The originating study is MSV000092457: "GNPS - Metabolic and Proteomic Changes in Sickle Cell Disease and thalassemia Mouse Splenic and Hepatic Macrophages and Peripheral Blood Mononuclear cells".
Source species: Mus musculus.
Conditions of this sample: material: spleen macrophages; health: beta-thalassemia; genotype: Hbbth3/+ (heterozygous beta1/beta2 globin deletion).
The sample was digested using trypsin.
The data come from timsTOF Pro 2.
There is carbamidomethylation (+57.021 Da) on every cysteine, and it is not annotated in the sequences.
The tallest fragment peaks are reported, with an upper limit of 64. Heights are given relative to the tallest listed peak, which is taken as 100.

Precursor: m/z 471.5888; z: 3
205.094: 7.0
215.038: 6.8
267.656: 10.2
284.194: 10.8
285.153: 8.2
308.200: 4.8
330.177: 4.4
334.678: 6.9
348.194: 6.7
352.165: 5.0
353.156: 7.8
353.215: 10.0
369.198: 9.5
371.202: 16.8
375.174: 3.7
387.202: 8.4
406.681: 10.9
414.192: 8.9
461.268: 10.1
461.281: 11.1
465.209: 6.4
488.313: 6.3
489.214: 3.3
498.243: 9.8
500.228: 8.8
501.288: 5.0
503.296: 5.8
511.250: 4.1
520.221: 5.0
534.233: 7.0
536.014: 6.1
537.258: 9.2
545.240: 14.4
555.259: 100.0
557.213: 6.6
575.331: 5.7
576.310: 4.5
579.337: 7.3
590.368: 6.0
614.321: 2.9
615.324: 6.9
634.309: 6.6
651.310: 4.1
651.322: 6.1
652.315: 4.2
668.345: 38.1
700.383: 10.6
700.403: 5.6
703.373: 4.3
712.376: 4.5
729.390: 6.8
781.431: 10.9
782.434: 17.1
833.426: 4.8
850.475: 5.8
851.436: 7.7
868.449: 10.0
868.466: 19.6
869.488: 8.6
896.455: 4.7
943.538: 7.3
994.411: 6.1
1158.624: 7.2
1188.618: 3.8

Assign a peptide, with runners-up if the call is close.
{"GNLLFSLIGEGHR": "99%"}

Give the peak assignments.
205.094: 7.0 none
215.038: 6.8 none
267.656: 10.2 none
284.194: 10.8 internal LIG
285.153: 8.2 b3
308.200: 4.8 none
330.177: 4.4 none
334.678: 6.9 y6++
348.194: 6.7 internal LFS
352.165: 5.0 none
353.156: 7.8 none
353.215: 10.0 none
369.198: 9.5 y3
371.202: 16.8 none
375.174: 3.7 none
387.202: 8.4 none
406.681: 10.9 none
414.192: 8.9 none
461.268: 10.1 none
461.281: 11.1 none
465.209: 6.4 none
488.313: 6.3 none
489.214: 3.3 none
498.243: 9.8 y4
500.228: 8.8 none
501.288: 5.0 none
503.296: 5.8 none
511.250: 4.1 none
520.221: 5.0 none
534.233: 7.0 none
536.014: 6.1 none
537.258: 9.2 y5-H2O
545.240: 14.4 none
555.259: 100.0 y5
557.213: 6.6 none
575.331: 5.7 none
576.310: 4.5 none
579.337: 7.3 none
590.368: 6.0 none
614.321: 2.9 b6-H2O
615.324: 6.9 b6-NH3
634.309: 6.6 none
651.310: 4.1 none
651.322: 6.1 y6-NH3
652.315: 4.2 none
668.345: 38.1 y6
700.383: 10.6 none
700.403: 5.6 none
703.373: 4.3 none
712.376: 4.5 none
729.390: 6.8 none
781.431: 10.9 y7
782.434: 17.1 none
833.426: 4.8 none
850.475: 5.8 none
851.436: 7.7 y8-NH3
868.449: 10.0 none
868.466: 19.6 y8
869.488: 8.6 none
896.455: 4.7 none
943.538: 7.3 none
994.411: 6.1 none
1158.624: 7.2 none
1188.618: 3.8 none

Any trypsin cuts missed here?
No missed sites.

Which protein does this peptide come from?
NHL repeat-containing protein 2 (Nhlrc2, Q8BZW8), residues 172 to 184.

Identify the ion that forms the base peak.
The signal at m/z 555.259 is annotated y5: the last 5 residues (GEGHR), charge 1+.

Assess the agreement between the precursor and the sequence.
Theoretical m/z 471.5930; mass error -8.9 ppm.